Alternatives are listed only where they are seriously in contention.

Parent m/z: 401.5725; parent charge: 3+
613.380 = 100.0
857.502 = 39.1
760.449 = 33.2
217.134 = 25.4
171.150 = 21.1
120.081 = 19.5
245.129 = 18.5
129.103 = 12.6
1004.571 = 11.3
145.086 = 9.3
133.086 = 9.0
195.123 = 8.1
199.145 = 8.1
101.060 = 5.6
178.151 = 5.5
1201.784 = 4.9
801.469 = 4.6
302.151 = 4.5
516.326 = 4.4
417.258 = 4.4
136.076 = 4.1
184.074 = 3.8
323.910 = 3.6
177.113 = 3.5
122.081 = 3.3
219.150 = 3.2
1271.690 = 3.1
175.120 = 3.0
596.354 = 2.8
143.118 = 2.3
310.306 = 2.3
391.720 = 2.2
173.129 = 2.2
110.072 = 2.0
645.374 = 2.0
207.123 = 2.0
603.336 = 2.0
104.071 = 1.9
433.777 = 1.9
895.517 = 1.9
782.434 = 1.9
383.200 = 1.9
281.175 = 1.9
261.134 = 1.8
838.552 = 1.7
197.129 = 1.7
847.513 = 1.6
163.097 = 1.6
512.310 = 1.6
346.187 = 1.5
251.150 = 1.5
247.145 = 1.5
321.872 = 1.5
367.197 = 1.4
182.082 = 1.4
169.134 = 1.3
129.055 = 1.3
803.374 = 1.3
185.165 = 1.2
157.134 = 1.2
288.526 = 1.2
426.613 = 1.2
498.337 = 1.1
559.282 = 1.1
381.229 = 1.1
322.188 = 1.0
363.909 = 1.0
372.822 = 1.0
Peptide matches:
- VVFPFPVNKR: very strong
Calculated monoisotopic mass: 1201.6972 Da
Precursor error: -1.2 ppm
Bond coverage: 7 of 9
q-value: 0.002
Protein: N-myc proto-oncogene protein (MYCN, P04198)
Location: 191-200
Organism: Homo sapiens
Ions assigned:
- imm F, 120.081
- int(PV-CO), 169.134
- a2, 171.150
- y1, 175.120
- int(PV), 197.129
- b2, 199.145
- int(FP-CO), 217.134
- int(VF-CO), 219.150
- int(FP), 245.129
- int(VF), 247.145
- y3, 417.258
- y4, 516.326
- y5-NH3, 596.354
- y5, 613.380
- y6, 760.449
- y7, 857.502
- y8, 1004.571

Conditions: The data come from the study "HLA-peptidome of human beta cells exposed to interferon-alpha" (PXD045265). Sampled organism(s): Homo sapiens. Peptides analyzed as is, no protease digest. Measured on Q Exactive HF.